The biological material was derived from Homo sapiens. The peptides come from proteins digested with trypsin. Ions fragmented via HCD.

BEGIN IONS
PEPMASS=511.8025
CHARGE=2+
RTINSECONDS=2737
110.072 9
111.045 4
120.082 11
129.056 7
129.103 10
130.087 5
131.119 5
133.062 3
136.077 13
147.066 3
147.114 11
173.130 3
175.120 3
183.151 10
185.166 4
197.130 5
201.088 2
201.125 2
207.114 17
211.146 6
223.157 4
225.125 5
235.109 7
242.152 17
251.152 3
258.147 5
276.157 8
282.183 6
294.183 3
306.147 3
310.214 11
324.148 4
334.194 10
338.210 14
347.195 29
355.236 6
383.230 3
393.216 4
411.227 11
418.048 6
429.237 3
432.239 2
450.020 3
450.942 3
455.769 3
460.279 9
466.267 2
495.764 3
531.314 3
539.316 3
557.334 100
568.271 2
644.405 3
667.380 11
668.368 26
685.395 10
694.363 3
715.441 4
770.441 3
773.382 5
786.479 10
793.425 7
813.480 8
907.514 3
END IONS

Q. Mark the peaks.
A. 147.114 is y1 +K, 276.157 is y2 +E, 347.195 is y3 +A, 460.279 is y4 +I, 557.334 is y5 +P, 685.395 is y6 +Q, 225.125 is b2 +(pyro)-QL, 338.210 is b3 +I, 466.267 is b4 +Q, 129.103 is y1-H2O, 130.087 is y1-NH3, 258.147 is y2-H2O, 667.380 is y6-H2O, 668.368 is y6-NH3, 334.194 is y6-H2O++, 207.114 is b2-H2O, 197.130 is a2, 310.214 is a3, 183.151 is internal PI-CO, 201.088 is internal AE, 211.146 is internal PI, 242.152 is internal IQ, 282.183 is internal PIA, 355.236 is internal LIQ, 411.227 is internal PIAE

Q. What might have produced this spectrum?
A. (pyro)-QLIQPIAEK
Assignment confidence: almost certain

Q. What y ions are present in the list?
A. y1, y2, y3, y4, y5 and y6.

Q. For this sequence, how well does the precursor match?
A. The m/z should be 511.7977 in theory, so the error is +9.4 ppm.

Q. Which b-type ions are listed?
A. b2, b3 and b4.

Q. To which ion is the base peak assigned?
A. The ion y5 gives the peak at m/z 557.334; it corresponds to the last 5 residues (PIAEK), charge 1+.